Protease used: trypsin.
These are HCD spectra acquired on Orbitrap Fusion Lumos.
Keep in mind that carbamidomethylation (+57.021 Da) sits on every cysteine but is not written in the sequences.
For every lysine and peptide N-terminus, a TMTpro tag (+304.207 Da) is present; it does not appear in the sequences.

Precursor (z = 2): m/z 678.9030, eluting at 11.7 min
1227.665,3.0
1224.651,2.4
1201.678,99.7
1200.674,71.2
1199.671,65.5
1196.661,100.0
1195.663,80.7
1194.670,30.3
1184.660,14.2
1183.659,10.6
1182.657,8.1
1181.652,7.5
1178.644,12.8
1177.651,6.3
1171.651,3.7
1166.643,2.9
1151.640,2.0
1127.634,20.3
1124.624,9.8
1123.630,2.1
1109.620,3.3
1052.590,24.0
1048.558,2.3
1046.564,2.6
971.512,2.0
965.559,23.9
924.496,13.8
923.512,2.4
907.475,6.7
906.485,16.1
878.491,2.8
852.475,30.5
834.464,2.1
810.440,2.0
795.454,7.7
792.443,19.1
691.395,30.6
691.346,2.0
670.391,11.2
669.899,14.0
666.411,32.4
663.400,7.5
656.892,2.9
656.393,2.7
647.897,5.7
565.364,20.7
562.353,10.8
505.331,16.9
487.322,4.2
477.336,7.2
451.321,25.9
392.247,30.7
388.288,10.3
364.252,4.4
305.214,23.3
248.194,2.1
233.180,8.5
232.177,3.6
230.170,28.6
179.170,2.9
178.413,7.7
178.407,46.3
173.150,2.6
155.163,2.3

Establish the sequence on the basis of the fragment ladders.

The uncharged mass of the precursor at m/z 678.9030 (2+) is 1355.791 Da.

y ladder from the C-terminus, baseline water + proton = 19.018:
y1 451.321: +432.303 = K(+304.21)
y2 565.364: +114.043 = N
y3 666.411: +101.047 = T
y4 795.454: +129.043 = E
y5 852.475: +57.021 = G
y6 965.559: +113.084 = L/I
Remainder from the last y ion to MH+: 391.24 = S with the terminal +304.21

Take a proton (1.007) as the start and read the b series from the N-terminus:
b1 392.247: +391.240 = S with the terminal +304.21
b2 505.331: +113.084 = L/I
b3 562.353: +57.022 = G
b4 691.395: +129.042 = E
b5 792.443: +101.048 = T
b6 906.485: +114.042 = N
Delta (MH+ - H2O - last b): 432.30 = K(+304.21)

The peptide matched here is SLGETNK; its mass is calculated as 1355.791 Da. Note that the steps do not separate L from I.

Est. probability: 99%
Assignments: 451.321: y1, 565.364: y2, 666.411: y3, 795.454: y4, 852.475: y5, 965.559: y6, 392.247: b1, 505.331: b2, 562.353: b3, 691.395: b4, 792.443: b5, 906.485: b6, 834.464: y5-H2O, 487.322: b2-H2O, 364.252: a1, 477.336: a2, 663.400: a4, 878.491: a6, 669.899: p-H2O 2+, 670.391: p-NH3 2+, 305.214: cleaved tag